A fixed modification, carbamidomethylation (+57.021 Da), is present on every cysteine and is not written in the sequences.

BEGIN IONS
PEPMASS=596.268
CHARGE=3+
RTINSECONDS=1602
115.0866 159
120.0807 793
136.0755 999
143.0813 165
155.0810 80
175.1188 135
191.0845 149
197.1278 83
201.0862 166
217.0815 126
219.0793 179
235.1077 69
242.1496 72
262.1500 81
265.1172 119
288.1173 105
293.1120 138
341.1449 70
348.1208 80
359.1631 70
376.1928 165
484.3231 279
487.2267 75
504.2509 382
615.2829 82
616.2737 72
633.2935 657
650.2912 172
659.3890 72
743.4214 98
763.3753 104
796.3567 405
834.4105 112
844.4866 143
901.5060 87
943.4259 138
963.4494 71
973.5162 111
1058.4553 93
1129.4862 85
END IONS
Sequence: AAVSEAEADFYEQNSR 99%
Mods: none | Molecular formula: C75H111N21O30 | Calculated mass: 1785.7806 Da | Share of listed intensity explained: 72% | Backbone bonds with an ion: 11 of 15 | Organism: Homo sapiens | Stretches of unproven order: S4-E7
Fragment ions:
115.0866: a(2)
120.0807: imm F
136.0755: imm Y
143.0813: b(2)
175.1188: y(1)
201.0862: int(EA)
217.0815: int(SE)
242.1496: b(3)
262.1500: y(2)
265.1172: int(YE-28)
288.1173: int(SEA)
293.1120: int(YE)
359.1631: y(3)-17
376.1928: y(3)
487.2267: y(4)-17
504.2509: y(4)
615.2829: y(5)-18
633.2935: y(5)
796.3567: y(6)
943.4259: y(7)
1058.4553: y(8)
1129.4862: y(9)

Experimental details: Sample: Homo sapiens. Experimental condition: material: urine; clinical group: healthy; extract: protein fraction (ultrafiltration retentate, digested); fraction: fraction 3-5; method: LC-MS/MS, Q Exactive. Tandem mass spectra were obtained by HCD.